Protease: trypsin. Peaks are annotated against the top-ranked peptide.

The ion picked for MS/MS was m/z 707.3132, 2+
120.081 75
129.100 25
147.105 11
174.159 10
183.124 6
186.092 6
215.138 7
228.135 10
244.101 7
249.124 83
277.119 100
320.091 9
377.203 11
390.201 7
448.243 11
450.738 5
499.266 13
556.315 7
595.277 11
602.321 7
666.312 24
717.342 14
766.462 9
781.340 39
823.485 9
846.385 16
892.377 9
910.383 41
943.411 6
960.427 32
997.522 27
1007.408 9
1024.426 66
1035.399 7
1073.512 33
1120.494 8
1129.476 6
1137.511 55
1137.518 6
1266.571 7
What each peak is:
277.119 b2
249.124 a2
120.081 immonium F
1024.426 y9
1137.511 y10
910.383 y8
781.340 y7
1073.512 y10-CH4SO
960.427 y9-CH4SO
666.312 y6
846.385 y8-CH4SO
717.342 y7-CH4SO
448.243 y4
595.277 y5
377.203 y3
228.135 int(LN)
1007.408 y9-NH3
892.377 y8-H2O
390.201 b3
Possible sequences:
#1 FELNEDAM[+15.9949]ATEK, probability 99%
Modified residues: oxidation on M8
Explained intensity: 77%
Backbone bonds with an ion: 8 of 11
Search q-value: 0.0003
Residues whose order the peaks leave open: F1-E2, T10-K12